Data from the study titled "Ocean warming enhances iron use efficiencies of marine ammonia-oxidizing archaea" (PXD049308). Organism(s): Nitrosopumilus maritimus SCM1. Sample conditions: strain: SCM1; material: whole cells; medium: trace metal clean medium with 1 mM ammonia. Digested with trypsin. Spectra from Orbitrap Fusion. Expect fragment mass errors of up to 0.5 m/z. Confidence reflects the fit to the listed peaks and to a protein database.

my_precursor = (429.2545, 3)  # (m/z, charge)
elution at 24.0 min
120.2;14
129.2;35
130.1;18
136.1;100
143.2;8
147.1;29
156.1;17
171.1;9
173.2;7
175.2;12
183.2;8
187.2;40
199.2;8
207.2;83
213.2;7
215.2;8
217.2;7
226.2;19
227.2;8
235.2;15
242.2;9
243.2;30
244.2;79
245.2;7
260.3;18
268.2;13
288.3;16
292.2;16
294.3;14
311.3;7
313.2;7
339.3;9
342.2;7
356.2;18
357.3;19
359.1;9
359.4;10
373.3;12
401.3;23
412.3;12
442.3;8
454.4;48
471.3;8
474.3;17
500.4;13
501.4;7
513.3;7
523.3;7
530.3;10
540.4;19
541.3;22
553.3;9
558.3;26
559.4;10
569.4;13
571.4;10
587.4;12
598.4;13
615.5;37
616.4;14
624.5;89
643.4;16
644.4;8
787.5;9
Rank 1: KLDNSLNQILK (99%)
PTMs: none
Chemical formula: C56H100N16O18
Monoisotopic mass: 1284.7402 Da
Mass error: +1.2 ppm
From protein: Exonuclease SbcC (Nmar_0714, A9A4C1)
Residues: 116-126
Organism: Nitrosopumilus maritimus
Neutral mass: 1284.742 Da
Stretches of unproven order: K1-L2, N7-Q8
Ions assigned: 147.1 [y1], 260.3 [y2], 373.3 [y3], 187.2 [y3++], 615.5 [y5], 242.2 [b2], 357.3 [b3], 471.3 [b4], 558.3 [b5], 129.2 [y1-H2O], 243.2 [y2-NH3], 598.4 [y5-NH3], 339.3 [b3-H2O], 540.4 [b5-H2O], 559.4 [b5 13C], 616.4 [y5 13C]